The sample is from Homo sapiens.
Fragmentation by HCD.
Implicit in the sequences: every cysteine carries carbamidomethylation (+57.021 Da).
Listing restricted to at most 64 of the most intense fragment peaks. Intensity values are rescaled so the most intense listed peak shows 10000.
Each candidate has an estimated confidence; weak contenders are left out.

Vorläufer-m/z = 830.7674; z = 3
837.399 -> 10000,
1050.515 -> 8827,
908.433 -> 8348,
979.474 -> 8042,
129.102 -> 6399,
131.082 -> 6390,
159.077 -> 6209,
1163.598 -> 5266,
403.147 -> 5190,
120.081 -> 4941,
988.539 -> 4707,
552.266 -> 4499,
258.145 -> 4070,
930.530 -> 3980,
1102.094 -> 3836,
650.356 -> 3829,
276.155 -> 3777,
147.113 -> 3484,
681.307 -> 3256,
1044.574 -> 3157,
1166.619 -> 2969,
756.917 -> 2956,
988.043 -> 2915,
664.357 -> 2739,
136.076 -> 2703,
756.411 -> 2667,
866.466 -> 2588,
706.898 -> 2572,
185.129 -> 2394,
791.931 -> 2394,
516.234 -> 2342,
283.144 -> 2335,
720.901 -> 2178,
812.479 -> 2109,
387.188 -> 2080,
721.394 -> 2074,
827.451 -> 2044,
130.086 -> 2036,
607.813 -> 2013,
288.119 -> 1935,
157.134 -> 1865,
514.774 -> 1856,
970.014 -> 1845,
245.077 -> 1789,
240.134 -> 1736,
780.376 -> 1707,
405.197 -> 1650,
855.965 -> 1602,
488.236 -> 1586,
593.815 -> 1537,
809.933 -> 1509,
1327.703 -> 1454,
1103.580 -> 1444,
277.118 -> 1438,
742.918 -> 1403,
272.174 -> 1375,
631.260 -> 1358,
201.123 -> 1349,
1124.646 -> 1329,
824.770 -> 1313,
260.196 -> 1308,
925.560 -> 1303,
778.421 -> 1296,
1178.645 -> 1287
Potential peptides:
  [Acetyl]-RGRMESIRWLLAAAGVEFEEK [near certain, 99%]
Theoretical neutral mass: 2489.2849 Da | Explained intensity: 59% | Protein: Glutathione S-transferase A2 (GSTA2, P09210) | Protein's organism: Homo sapiens | Neutral mass: 2489.280 Da
Fragment ions:
837.399 -> 10000 "y7",
1050.515 -> 8827 "y10",
908.433 -> 8348 "y8",
979.474 -> 8042 "y9",
129.102 -> 6399 "y1-H2O",
131.082 -> 6390 "n/a",
159.077 -> 6209 "n/a",
1163.598 -> 5266 "y11",
403.147 -> 5190 "n/a",
120.081 -> 4941 "imm F",
988.539 -> 4707 "n/a",
552.266 -> 4499 "y4",
258.145 -> 4070 "y2-H2O",
930.530 -> 3980 "n/a",
1102.094 -> 3836 "n/a",
650.356 -> 3829 "n/a",
276.155 -> 3777 "y2",
147.113 -> 3484 "y1",
681.307 -> 3256 "y5",
1044.574 -> 3157 "n/a",
1166.619 -> 2969 "n/a",
756.917 -> 2956 "b12++ isotope",
988.043 -> 2915 "n/a",
664.357 -> 2739 "b10++",
136.076 -> 2703 "n/a",
756.411 -> 2667 "b12++",
866.466 -> 2588 "y15++",
706.898 -> 2572 "n/a",
185.129 -> 2394 "LA internal",
791.931 -> 2394 "b13++",
516.234 -> 2342 "n/a",
283.144 -> 2335 "n/a",
720.901 -> 2178 "b11++",
812.479 -> 2109 "n/a",
387.188 -> 2080 "y3-H2O",
721.394 -> 2074 "n/a",
827.451 -> 2044 "b14++",
130.086 -> 2036 "y1-NH3",
607.813 -> 2013 "b9++",
288.119 -> 1935 "n/a",
157.134 -> 1865 "LA-CO internal",
514.774 -> 1856 "b8++",
970.014 -> 1845 "b17++",
245.077 -> 1789 "n/a",
240.134 -> 1736 "n/a",
780.376 -> 1707 "y6",
405.197 -> 1650 "y3",
855.965 -> 1602 "b15++",
488.236 -> 1586 "n/a",
593.815 -> 1537 "n/a",
809.933 -> 1509 "y14++",
1327.703 -> 1454 "b10",
1103.580 -> 1444 "n/a",
277.118 -> 1438 "EF internal",
742.918 -> 1403 "n/a",
272.174 -> 1375 "n/a",
631.260 -> 1358 "n/a",
201.123 -> 1349 "SI internal",
1124.646 -> 1329 "n/a",
824.770 -> 1313 "precursor-H2O+++",
260.196 -> 1308 "n/a",
925.560 -> 1303 "n/a",
778.421 -> 1296 "n/a",
1178.645 -> 1287 "n/a"